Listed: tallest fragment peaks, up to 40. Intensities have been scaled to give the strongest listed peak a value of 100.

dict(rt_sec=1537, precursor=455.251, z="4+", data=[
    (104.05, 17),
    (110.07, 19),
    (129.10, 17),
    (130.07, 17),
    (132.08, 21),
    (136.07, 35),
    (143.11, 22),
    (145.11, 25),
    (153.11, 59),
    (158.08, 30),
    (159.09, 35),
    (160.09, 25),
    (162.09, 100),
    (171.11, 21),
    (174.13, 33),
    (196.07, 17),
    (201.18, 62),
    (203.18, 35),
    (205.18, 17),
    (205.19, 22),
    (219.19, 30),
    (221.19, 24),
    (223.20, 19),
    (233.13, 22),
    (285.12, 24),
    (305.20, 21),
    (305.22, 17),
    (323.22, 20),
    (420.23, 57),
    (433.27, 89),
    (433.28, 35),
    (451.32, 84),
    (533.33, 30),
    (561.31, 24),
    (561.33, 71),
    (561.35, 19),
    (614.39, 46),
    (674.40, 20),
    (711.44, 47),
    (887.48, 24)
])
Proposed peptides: {"[iTRAQ8plex]-QQIGSSAMPYK[iTRAQ8plex]": "99%"}
Modifications: an iTRAQ 8-plex tag on the N-terminus and an iTRAQ 8-plex tag on K11 | Matched intensity: 34% | Backbone bonds with an ion: 6 of 10 | From protein: Adenylosuccinate lyase (ADSL, A0ABI8ADP7) | Taxon: Felis catus
Assignments: [(104.05, "imm. M"), (136.07, "imm. Y"), (433.27, "b1"), (451.32, "y1"), (533.33, "a2"), (561.33, "b2"), (614.39, "y2"), (674.40, "b3"), (711.44, "y3"), (887.48, "b6-H2O")]

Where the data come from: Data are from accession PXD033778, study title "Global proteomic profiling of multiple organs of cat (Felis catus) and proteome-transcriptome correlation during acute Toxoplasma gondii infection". The biological material was derived from Felis catus. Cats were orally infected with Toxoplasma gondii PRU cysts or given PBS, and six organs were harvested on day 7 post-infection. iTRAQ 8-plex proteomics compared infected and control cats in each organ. The proteins were cleaved with trypsin. Tandem mass spectra were obtained on TripleTOF 5600.